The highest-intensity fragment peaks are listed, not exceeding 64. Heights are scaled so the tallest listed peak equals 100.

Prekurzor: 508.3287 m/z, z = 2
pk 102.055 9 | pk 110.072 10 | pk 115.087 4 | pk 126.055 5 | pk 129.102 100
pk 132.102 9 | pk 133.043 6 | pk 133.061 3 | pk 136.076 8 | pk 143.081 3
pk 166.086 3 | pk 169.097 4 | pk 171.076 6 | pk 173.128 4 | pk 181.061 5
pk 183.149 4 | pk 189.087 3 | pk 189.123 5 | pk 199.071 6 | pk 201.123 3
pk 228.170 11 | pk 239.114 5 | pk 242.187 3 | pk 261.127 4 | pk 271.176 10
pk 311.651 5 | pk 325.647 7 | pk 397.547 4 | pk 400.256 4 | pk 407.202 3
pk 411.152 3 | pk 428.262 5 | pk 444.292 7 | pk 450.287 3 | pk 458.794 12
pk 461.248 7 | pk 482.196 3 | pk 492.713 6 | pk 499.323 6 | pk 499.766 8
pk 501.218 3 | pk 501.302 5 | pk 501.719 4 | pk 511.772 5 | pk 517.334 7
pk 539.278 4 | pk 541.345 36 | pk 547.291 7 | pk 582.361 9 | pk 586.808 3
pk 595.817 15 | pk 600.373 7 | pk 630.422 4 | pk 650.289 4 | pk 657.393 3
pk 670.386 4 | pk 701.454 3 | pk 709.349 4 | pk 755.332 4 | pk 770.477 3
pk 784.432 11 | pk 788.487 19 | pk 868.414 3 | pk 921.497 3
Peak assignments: y8 (788.49), y9²⁺ (458.79), b2 (228.17), y1 (132.10), y5 (517.33), b5 (499.32), y2 (189.12), y6 (630.42), y7 (701.45), y8-H2O (770.48)
Peptide: VKSAIKTVGL
Conf.: confident, 98%
Chemical formula: C46H86N12O13; Calculated mass: 1014.6437 Da; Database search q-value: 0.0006; Protein: Very-long-chain 3-oxoacyl-CoA reductase (HSD17B12, Q53GQ0); Residues whose order the peaks leave open: K6-V8

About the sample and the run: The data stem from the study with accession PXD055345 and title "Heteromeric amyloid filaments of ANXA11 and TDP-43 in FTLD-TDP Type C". Sampled organism(s): Homo sapiens. Cleavage enzyme: chymotrypsin. Fragmentation: HCD; instrument: Q Exactive Plus.